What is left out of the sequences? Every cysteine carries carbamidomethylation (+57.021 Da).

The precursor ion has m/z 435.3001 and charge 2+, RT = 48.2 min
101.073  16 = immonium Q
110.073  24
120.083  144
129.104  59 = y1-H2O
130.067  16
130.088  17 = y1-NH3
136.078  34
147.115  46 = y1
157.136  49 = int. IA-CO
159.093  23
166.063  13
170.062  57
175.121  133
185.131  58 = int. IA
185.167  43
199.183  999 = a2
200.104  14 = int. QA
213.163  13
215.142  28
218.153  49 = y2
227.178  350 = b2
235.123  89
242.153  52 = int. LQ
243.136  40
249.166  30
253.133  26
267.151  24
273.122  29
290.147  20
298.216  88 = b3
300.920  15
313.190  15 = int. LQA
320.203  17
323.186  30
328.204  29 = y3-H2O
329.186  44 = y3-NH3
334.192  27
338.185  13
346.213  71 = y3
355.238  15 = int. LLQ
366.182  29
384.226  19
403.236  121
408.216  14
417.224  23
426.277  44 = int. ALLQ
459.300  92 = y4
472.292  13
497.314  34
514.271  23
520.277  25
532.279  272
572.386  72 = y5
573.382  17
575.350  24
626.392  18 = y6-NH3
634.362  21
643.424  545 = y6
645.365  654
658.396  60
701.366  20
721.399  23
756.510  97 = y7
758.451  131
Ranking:
* IIALLQAK - 0.99
Chemical formula: C41H76N10O10
Error: +12.7 ppm
Matched intensity: 54%
Protein: Magnesium-transporting ATPase, P-type 1 (mgtA, A0AAW9K3E9)
Taxon: Carnobacterium maltaromaticum
Observed mass: 868.586 Da
Order not shown by the fragments: none

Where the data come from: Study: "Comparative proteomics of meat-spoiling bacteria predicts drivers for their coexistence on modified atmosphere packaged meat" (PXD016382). Sample details: material: bacterial cells; medium: meat simulation medium; time: exponential growth phase. The proteins were cleaved with trypsin. Mass spectrometer Q Exactive HF-X, fragmentation HCD.